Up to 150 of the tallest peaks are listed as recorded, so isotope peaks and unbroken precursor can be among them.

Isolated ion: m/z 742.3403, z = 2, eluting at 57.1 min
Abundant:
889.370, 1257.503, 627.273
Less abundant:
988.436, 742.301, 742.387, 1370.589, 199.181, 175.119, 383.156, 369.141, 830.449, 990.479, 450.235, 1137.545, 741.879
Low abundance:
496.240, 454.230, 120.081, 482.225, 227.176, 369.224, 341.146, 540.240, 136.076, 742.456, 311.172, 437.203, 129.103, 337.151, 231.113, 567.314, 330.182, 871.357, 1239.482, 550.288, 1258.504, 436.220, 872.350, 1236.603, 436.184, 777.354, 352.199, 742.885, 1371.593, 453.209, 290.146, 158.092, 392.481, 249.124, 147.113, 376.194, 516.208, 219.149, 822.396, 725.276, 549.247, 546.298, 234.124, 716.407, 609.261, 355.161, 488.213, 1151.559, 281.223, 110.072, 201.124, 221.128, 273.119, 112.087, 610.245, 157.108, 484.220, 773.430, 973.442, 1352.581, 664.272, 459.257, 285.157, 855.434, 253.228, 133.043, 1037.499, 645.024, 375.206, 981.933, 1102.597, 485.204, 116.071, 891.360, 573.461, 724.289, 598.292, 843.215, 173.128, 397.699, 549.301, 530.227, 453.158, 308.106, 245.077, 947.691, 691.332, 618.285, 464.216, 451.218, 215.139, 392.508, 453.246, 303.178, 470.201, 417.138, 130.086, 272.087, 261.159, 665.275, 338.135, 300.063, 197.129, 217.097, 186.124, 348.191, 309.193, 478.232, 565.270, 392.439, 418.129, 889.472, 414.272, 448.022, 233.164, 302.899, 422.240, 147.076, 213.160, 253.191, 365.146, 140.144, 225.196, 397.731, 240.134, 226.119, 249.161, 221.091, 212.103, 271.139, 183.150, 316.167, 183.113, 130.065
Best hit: LLN(-17.03)GDVFDSSYDR - 70%
Precursor neutral mass: 1482.666 Da
Matched peaks: y1 = 175.119; y2 = 290.146; y3 = 453.209; y4 = 540.240; y5 = 627.273; y7 = 889.370; y8 = 988.436; y11 = 1257.503; y12 = 1370.589; b2 = 227.176; b5 = 496.240; y1-H2O = 157.108; y1-NH3 = 158.092; y2-NH3 = 273.119; y3-NH3 = 436.184; y5-H2O = 609.261; y5-NH3 = 610.245; y6-H2O = 724.289; y6-NH3 = 725.276; y7-H2O = 871.357; y7-NH3 = 872.350; y11-H2O = 1239.482; y12-H2O = 1352.581; b5-H2O = 478.232; a2 = 199.181; int(SSY) = 338.135; int(N(-17.03)GDV) = 369.141; int(LN(-17.03)GD) = 383.156; R-NH3 immonium = 112.087; F immonium = 120.081; Y immonium = 136.076; y11 iso1 = 1258.504; y12 iso1 = 1371.593

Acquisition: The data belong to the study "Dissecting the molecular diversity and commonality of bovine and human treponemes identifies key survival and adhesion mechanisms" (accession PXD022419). Conditions of this sample: organism: Treponema phagedenis; material: cell pellet. The proteins were cleaved with trypsin. Instrument for these spectra: Q Exactive.